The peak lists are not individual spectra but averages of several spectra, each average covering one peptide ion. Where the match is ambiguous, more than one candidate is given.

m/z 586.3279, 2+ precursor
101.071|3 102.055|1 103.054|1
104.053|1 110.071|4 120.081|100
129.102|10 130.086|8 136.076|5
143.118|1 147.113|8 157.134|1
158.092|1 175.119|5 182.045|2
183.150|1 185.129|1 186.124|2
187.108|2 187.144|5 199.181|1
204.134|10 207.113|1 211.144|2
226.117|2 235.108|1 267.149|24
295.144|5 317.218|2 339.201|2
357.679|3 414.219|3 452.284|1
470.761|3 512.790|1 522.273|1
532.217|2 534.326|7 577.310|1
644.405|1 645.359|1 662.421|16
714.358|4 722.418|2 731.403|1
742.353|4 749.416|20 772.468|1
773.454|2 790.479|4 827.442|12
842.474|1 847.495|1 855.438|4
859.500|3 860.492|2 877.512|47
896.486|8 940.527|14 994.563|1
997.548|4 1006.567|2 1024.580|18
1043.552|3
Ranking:
  FFSQPLLLGK and a sodium ion in place of a proton (+21.982 Da), position not fixed by the fragments (0.99)
Source protein: Malate dehydrogenase (mdh, P61889)
Taxon: Escherichia coli
Ion assignments:
y2	226.117
y3	339.201
y4	452.284
y6	662.421
y7	790.479
y8	877.512
y9	1024.580
y9^2	512.790
b2	295.144
y7-17	773.454
y8-18	859.500
y8-17	860.492
y9-18	1006.567
a2	267.149
internal PL-28	183.150
internal FS-28	207.113
internal PL	211.144
internal FS	235.108
imm Q	101.071
imm F	120.081

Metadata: Organism: Escherichia coli. MS2 fragmentation method: HCD.